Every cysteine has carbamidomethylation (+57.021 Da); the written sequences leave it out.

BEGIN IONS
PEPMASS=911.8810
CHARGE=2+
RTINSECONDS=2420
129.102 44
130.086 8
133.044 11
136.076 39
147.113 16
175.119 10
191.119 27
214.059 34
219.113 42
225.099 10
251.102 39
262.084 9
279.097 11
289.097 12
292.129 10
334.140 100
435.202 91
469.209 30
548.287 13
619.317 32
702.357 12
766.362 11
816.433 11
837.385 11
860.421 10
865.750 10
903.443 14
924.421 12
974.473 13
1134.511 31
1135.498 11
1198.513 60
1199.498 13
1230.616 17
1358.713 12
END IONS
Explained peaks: 147.113 y1 +K; 435.202 y3 +CQ; 548.287 y4 +I; 619.317 y5 +A; 766.362 y6 +M[Oxidation]; 837.385 y7 +A; 924.421 y8 +S; 1198.513 y10 +CN; 219.113 b2 +FA; 334.140 b3 +D; 129.102 y1-H2O; 130.086 y1-NH3; 702.357 y6-CH4SO; 974.473 y9-CH4SO; 191.119 a2; 251.102 internal-DY-CO; 279.097 internal-DY; 289.097 internal-QC; 292.129 internal-YQ; 133.044 imm C(cam); 136.076 imm Y
Best hit: FADYQCNSAM[Oxidation]AICQK
Est. probability: 99%
Modifications: oxidation on M10
Chemical formula: C75H115N21O26S3
Error: -0.5 ppm
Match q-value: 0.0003
Protein's organism: Dreissena polymorpha
Precursor neutral mass: 1821.747 Da

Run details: In terms of species, the sample is from Dreissena polymorpha. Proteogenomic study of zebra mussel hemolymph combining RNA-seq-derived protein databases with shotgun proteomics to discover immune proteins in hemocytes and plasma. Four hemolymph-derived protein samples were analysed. Proteolysis was carried out with trypsin. These spectra were measured on Q Exactive.